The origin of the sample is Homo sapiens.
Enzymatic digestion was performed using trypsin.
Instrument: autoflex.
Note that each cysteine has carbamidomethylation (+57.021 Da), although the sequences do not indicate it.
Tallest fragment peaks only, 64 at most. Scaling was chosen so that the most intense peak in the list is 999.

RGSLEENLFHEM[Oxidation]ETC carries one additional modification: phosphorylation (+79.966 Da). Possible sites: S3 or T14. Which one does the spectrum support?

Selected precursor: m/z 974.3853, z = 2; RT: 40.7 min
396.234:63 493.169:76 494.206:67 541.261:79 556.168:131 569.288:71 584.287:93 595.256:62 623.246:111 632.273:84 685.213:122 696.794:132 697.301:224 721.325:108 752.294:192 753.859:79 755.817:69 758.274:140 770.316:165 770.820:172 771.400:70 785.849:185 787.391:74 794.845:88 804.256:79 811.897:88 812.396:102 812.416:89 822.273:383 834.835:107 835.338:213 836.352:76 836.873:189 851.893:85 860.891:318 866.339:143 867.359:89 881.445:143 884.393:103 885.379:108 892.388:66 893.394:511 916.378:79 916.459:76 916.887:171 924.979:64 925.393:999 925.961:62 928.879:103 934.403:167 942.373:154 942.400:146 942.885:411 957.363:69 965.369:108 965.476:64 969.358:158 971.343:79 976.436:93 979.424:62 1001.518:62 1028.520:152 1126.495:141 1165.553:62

The site of modification is S3; the peptide is RGS[Phospho]LEENLFHEM[Oxidation]ETC. Judged by b6+ at 752.294, b12++ at 770.316 and y6+ at 822.273, the fit is to S3 and not to T14.

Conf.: very high
Fragment matches: {"p-H3PO4++": 925.393, "y6+": 822.273, "b13++ 13C": 835.338, "b6+": 752.294, "b13-H3PO4++": 785.849, "b12++ 13C": 770.820, "b12++": 770.316, "y7+": 969.358, "b9-H3PO4+": 1028.520, "b8-H3PO4+": 881.445, "b7+": 866.339, "b9+": 1126.495, "y6-CH4SO+": 758.274, "b11++": 696.794, "y4+": 556.168, "y5+": 685.213, "b5+": 623.246, "p-H2O++": 965.369, "b14++": 885.379, "b12-H3PO4++": 721.325, "b13++": 834.835, "b10++": 632.273, "y6-H2O+": 804.256, "b4+": 494.206, "b4-H3PO4+": 396.234, "b8+": 979.424, "b10-H3PO4+": 1165.553, "a5+": 595.256}